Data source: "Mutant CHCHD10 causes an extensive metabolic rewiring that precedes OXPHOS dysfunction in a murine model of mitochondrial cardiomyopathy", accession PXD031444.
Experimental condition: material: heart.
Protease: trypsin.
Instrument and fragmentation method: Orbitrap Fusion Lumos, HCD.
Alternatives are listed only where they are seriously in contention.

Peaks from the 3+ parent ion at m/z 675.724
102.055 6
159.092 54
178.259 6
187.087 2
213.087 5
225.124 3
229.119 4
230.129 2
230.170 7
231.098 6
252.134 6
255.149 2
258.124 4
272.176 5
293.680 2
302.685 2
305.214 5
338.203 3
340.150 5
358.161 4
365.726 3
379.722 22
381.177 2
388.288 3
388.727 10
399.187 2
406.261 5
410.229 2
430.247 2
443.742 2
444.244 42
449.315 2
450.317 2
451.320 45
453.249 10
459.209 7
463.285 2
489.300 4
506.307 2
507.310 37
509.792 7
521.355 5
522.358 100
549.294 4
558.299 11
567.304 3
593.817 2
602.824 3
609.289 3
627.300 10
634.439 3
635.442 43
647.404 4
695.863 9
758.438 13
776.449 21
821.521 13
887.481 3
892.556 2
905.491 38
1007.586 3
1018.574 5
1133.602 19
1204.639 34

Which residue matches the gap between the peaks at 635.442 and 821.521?
The observed gap, 186.079, agrees with the residue mass of tryptophan (W), 186.079.

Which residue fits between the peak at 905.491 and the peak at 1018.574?
The gap comes to 113.083. The residue that fits is leucine or isoleucine (L/I), residue mass 113.084.

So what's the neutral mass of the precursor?
2024.150 Da, calculated as (m/z − 1.00728) × 3.

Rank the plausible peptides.
[TMTpro]-TTPATELDAWLAK[TMTpro] (confidence 99%)

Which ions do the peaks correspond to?
451.320 -> y1 +K[TMTpro]; 522.358 -> y2 +A; 635.442 -> y3 +L; 821.521 -> y4 +W; 892.556 -> y5 +A; 1007.586 -> y6 +D; 406.261 -> b1 +[TMTpro]-T; 507.310 -> b2 +T; 776.449 -> b5 +PAT; 905.491 -> b6 +E; 1018.574 -> b7 +L; 1133.602 -> b8 +D; 1204.639 -> b9 +A; 489.300 -> b2-H2O; 758.438 -> b5-H2O; 887.481 -> b6-H2O; 213.087 -> TE-H2O internal; 229.119 -> LD internal; 230.129 -> AW-CO internal; 231.098 -> TE internal; 258.124 -> AW internal; 340.150 -> ELD-H2O internal; 358.161 -> ELD internal; 399.187 -> PATE internal; 459.209 -> TELD internal; 627.300 -> PATELD internal; 102.055 -> Imm-E; 159.092 -> Imm-W; 305.214 -> cleaved tag

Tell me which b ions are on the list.
b1, b2, b5, b6, b7, b8 and b9.

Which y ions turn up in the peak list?
y1, y2, y3, y4, y5 and y6.

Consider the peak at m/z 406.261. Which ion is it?
m/z 406.261 is b1: the first residue (T), charge 1+.